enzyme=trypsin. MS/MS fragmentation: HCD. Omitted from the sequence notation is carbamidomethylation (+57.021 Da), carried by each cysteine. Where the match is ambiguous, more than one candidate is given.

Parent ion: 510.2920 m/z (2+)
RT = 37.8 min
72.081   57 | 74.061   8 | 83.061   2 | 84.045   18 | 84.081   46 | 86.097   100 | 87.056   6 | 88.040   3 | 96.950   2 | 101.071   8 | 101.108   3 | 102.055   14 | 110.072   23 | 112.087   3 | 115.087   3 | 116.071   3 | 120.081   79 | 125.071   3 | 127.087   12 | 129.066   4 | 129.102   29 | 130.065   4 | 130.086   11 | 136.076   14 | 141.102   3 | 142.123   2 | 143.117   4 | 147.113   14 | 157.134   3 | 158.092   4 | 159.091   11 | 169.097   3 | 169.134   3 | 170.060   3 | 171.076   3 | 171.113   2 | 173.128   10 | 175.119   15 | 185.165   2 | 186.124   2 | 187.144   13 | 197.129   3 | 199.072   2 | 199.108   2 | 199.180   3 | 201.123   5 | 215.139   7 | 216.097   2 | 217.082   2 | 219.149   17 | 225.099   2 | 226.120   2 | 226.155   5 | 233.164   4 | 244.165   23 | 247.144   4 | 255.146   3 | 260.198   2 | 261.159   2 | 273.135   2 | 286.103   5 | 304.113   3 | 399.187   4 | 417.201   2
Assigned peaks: 147.113 -> y1, 244.165 -> y2, 247.144 -> b2, 129.102 -> y1-H2O, 130.086 -> y1-NH3, 226.155 -> y2-H2O, 219.149 -> a2, 173.128 -> internal SL-CO, 187.144 -> internal IT-CO, 197.129 -> internal IT-H2O, 199.072 -> internal TD-H2O, 201.123 -> internal SL, 215.139 -> internal IT, 217.082 -> internal TD, 233.164 -> internal FI-CO, 261.159 -> internal FI, 286.103 -> internal TDS-H2O, 304.113 -> internal TDS, 417.201 -> internal ITDS, 72.081 -> immonium V, 74.061 -> immonium T, 84.081 -> immonium K-NH3, 86.097 -> immonium L/I, 88.040 -> immonium D, 101.108 -> immonium K, 120.081 -> immonium F
Likeliest peptide: VFITDSLPK
Assignment confidence: 0.70
Competing matches: VFLTDSLPK, 0.05; another sequence or form, 0.25
These differ only by I and L, which have the same mass.